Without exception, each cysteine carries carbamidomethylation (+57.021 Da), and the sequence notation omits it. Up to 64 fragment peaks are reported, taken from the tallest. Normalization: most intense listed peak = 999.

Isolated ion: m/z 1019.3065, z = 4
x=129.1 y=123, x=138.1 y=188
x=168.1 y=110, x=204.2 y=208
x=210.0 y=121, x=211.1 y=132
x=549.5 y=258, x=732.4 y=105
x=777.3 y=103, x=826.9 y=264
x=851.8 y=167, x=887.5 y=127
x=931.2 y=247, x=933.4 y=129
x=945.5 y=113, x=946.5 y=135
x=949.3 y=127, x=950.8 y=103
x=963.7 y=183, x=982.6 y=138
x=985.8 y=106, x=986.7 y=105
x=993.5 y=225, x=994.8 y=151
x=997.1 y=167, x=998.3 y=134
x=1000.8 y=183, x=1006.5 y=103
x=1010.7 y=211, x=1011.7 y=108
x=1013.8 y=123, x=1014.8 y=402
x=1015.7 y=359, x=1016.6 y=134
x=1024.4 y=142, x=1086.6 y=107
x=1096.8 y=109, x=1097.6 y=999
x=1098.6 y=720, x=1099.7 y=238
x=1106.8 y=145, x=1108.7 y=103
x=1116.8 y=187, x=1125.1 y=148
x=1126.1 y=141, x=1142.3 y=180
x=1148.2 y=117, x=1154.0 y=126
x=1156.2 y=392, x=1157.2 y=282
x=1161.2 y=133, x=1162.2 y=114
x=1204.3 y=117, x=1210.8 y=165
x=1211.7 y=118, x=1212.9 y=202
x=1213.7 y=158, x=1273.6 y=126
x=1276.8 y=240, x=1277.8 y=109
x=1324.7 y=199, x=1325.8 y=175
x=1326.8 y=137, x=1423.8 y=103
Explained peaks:
y7 887.5
y8 +I 1000.8
y9 +P 1097.6
y9^2 549.5
y10 +L 1210.8
y11 +N 1324.7
y12 +V 1423.8
y18^2 1024.4
y20^2 +GQ 1116.8
y27^3 997.1
b10 1086.6
b18^2 950.8
b21^2 +QPS 1106.8
b22^2 +V 1156.2
b23^2 +L 1212.9
b24^2 +Q 1276.8
b28^3 993.5
y1-18 129.1
y8-18 982.6
y9 iso1 1098.6
y10 iso1 1211.7
y11 iso1 1325.8
Sequences that fit:
* VTGWGNLKETWTANVGKGQPSVLQVVNLPIVERPVCK	0.90
Modified residues: only the fixed ones; Chemical formula: C183H297N51O52S; Explained intensity: 44%; Bonds covered: 14 of 36; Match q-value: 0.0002; Protein match: Prothrombin (F2, P00734); Location: 501-537; Neutral mass: 4073.197 Da; Stretches of unproven order: V1-T10, W11-K17, P20-S21, V31-K37

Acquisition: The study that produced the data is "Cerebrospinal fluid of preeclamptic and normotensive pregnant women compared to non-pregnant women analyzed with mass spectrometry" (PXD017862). Derived from Homo sapiens. Sample details: material: cerebrospinal fluid; clinical group: preeclampsia. Proteolysis: trypsin. Acquisition was done on Orbitrap Fusion Lumos. MS2 resolution: low (0.5 m/z tolerance).